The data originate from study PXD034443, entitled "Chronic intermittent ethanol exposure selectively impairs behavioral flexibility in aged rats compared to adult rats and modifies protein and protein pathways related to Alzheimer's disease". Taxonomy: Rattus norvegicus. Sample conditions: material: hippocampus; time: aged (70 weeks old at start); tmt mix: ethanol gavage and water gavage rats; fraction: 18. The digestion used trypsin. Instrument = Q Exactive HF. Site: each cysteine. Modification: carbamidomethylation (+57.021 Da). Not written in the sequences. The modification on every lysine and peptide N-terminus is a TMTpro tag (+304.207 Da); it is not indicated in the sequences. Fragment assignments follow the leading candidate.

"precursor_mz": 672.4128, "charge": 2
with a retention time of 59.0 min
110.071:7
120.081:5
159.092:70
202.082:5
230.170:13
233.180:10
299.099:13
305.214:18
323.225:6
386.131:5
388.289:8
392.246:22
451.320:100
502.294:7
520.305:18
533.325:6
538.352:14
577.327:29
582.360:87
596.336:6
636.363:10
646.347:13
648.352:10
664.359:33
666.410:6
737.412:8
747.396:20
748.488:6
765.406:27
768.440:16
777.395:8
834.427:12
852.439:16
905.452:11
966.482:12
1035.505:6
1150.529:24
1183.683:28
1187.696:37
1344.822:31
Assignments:
y1: 451.320
y2: 538.352
y4: 748.488
b1: 392.246
b3: 596.336
imm(F): 120.081
cleaved tag: 305.214
Putative peptide: SFGPLSK 0.98
Chemical formula: C50[13C]14H104N10[15N]4O16
Calculated monoisotopic mass: 1342.8106 Da
Error: +0.3 ppm
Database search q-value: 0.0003
Organism: Rattus norvegicus
Neutral mass: 1342.811 Da
Residues the ladder does not order: F2-G3, P4-L5